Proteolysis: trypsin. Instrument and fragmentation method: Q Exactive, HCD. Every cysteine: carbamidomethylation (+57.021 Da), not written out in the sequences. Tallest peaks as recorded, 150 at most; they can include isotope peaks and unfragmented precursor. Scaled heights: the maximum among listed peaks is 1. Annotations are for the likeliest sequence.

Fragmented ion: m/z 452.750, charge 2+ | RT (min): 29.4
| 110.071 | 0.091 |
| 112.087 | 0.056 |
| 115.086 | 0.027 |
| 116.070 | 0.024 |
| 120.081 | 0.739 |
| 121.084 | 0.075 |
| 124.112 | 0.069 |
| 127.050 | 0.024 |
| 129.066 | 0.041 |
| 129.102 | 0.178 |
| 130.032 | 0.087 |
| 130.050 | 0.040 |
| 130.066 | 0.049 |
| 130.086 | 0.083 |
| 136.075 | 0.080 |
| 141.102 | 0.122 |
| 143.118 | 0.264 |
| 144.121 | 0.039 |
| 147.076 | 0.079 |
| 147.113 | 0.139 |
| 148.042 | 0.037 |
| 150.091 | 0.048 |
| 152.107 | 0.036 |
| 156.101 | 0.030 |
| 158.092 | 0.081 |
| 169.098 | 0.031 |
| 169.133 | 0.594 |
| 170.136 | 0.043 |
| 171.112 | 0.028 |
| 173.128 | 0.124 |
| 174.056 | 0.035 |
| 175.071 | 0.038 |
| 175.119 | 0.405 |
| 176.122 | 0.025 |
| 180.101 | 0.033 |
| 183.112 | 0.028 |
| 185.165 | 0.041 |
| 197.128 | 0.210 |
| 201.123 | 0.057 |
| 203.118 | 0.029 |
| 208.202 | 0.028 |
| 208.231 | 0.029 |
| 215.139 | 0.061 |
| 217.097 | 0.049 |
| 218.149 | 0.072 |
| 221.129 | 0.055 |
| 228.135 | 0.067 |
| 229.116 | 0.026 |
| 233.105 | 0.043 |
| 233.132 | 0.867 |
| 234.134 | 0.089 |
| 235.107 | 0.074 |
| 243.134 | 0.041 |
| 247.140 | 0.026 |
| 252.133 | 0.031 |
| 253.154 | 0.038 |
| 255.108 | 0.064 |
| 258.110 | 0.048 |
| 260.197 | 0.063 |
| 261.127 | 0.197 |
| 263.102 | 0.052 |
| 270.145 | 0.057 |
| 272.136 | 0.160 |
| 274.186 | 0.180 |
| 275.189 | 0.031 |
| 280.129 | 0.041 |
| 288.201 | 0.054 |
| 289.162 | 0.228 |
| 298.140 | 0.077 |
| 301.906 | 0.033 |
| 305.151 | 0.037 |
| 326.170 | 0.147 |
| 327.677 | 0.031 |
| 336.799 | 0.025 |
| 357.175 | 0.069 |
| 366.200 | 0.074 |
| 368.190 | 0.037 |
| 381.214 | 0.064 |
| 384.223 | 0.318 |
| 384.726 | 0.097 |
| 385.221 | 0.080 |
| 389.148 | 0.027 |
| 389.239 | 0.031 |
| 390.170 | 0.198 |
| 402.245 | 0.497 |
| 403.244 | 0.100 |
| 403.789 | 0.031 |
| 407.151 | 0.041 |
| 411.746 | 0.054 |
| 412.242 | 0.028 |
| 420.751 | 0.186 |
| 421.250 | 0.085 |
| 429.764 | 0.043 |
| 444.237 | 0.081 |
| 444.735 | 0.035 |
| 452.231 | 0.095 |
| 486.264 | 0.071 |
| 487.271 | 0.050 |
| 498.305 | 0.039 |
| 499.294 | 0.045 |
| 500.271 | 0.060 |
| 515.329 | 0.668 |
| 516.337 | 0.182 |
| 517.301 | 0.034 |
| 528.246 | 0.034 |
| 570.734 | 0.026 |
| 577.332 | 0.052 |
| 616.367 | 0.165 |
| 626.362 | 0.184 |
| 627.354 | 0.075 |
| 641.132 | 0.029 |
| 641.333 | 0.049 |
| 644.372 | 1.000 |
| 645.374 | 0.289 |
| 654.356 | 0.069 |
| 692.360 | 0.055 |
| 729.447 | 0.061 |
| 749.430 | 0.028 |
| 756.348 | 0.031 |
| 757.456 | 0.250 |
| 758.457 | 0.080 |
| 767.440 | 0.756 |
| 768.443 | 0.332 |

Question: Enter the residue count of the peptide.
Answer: The peptide is 7 residues long.

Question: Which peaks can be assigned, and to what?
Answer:
| m/z | ion |
|---|---|
| 112.087 | imm. R-NH3 |
| 158.092 | y1-NH3 |
| 175.119 | y1 |
| 176.122 | y1 M+1 |
| 197.128 | b2-CH4SO |
| 233.132 | a2 |
| 234.134 | a2 M+1 |
| 261.127 | b2 |
| 272.136 | y2-NH3 |
| 289.162 | y2 |
| 326.170 | b3-CH4SO |
| 385.221 | y3-NH3 |
| 390.170 | b3 |
| 402.245 | y3 |
| 403.244 | y3 M+1 |
| 420.751 | prec-CH4SO 2+ |
| 421.250 | prec-CH4SO 2+ M+1 |
| 444.237 | prec-NH3 2+ |
| 444.735 | prec-NH3 2+ M+1 |
| 498.305 | y4-NH3 |
| 515.329 | y4 |
| 516.337 | y4 M+1 |
| 626.362 | y5-H2O |
| 644.372 | y5 |
| 645.374 | y5 M+1 |
| 757.456 | y6 |
| 758.457 | y6 M+1 |

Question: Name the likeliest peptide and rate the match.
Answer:
#1 M(+15.99)LEILNR	firm

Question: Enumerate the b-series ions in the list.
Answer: b2 and b3.

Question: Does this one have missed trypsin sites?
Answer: No, none.

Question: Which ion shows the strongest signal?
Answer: What appears at m/z 644.372 is y5, namely the last 5 residues (EILNR), charge 1+.